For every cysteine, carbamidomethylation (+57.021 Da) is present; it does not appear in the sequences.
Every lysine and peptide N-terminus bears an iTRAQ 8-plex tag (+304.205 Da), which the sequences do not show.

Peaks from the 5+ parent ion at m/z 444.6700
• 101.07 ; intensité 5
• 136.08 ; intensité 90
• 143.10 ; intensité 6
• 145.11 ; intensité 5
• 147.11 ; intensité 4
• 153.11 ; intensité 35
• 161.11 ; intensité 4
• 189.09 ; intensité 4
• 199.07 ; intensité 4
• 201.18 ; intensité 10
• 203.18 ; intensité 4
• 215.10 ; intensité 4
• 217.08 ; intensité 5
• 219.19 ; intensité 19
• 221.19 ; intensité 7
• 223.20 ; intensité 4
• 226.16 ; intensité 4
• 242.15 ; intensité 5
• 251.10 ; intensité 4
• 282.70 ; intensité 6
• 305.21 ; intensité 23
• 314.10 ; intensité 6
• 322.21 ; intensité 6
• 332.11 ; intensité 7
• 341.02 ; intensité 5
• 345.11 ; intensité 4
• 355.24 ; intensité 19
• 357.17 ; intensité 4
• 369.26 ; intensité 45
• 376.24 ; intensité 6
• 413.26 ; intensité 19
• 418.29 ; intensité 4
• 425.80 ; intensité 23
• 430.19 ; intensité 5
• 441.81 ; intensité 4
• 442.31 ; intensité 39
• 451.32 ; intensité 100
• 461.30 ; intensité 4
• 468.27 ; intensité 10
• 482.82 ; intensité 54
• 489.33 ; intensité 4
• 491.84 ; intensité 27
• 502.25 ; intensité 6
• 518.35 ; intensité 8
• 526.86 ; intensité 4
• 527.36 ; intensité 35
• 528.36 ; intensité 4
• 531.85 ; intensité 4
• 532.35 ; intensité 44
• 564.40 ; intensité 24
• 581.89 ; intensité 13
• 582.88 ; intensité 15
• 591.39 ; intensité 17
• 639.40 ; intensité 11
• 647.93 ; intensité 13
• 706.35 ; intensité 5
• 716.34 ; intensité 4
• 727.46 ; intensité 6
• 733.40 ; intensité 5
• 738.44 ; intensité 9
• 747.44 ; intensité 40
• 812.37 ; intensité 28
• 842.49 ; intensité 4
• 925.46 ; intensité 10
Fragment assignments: imm. Q at 101.07, imm. Y at 136.08, y1^2 at 226.16, internal-LQ at 242.15, cleaved tag at 305.21, internal-GDDG at 345.11, y2^2 at 442.31, y1 at 451.32, b1 at 468.27, y3^2 at 491.84, y4^2 at 527.36, y5-NH3^2 at 582.88, y5^2 at 591.39, y6^2 at 647.93, b5 at 812.37, b6 at 925.46
Best candidate: YGDDGILQAVKK [0.99]
Mass error: +2.1 ppm
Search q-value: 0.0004
From protein: Iron starvation induced protein (ISIP2A, B7FYL2)
Location: 246-257
Neutral mass: 2218.314 Da

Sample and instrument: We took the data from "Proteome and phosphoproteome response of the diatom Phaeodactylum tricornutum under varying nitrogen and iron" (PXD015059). Taxonomy: Phaeodactylum tricornutum. The sample: material: cells. Proteins were subjected to digestion with trypsin. Instrument | LTQ Orbitrap Velos.